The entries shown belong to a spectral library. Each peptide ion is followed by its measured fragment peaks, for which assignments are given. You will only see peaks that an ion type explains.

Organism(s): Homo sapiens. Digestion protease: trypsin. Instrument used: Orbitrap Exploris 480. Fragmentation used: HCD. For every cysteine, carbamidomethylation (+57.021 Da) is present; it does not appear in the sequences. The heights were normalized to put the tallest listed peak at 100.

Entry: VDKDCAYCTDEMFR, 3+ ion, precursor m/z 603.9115
133.0424 34 C(cam) immonium
136.0753 100 Y immonium
175.1181 15 y1
322.1865 9 y2
453.2280 19 y3
458.2280 14 b4
582.2660 45 y4
689.2910 45 b6
697.2949 56 y5
798.3391 91 y6
852.3467 24 b7
855.8327 11 y13^2
958.3715 54 y7
1121.4454 10 y8
Posterior probability: 99%

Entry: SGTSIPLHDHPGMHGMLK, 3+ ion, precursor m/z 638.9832
110.0714 5 H immonium
117.0656 4 a2
129.1024 4 y1-18
130.0862 3 y1-17
145.0604 7 b2
147.1123 4 y1
228.0976 4 b3-18
246.1083 5 b3
253.0933 2 int. HD
260.1968 3 y2
315.1299 21 b4-18
333.1404 7 b4
348.2003 2 int. PLH
418.2290 5 a5
428.2142 6 b5-18
435.7194 12 y8^2
446.2205 2 b5
448.2594 5 y4
463.2320 8 int. PLHD
600.2872 8 b12^2
611.2386 3 int. PGMHGM
621.2870 4 y11-18^2
630.2880 14 y11^2
632.9762 6 p-18^3
686.8371 4 y12^2
726.3604 11 y13-18^2
735.3586 100 y13^2
773.3699 2 y7
791.9043 8 y14^2
793.4238 3 b8
835.4117 11 y15^2
870.4309 20 y8
885.9398 4 y16^2
914.4546 3 y17^2
1007.4911 8 y9
1045.5123 2 b10
1122.5148 5 y10
Posterior probability: 99%

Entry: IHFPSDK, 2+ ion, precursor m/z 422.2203
110.0709 50 H immonium
120.0803 4 F immonium
129.1016 15 y1-18
130.0856 13 y1-17
147.1122 19 y1
217.1338 5 int. FP-28
223.1549 20 a2
245.1273 5 int. FP
251.1493 68 b2
257.1379 10 int. HF-28
262.1391 7 y2
285.1335 19 int. HF
300.1181 5 int. PSD
331.1623 3 y3-18
349.1716 10 y3
365.6783 100 y6^2
398.2166 27 b3
428.2125 7 y4-18
446.2227 61 y4
575.2762 15 y5-18
593.2906 93 y5
697.3302 3 b6
730.3527 11 y6
Posterior probability: 99%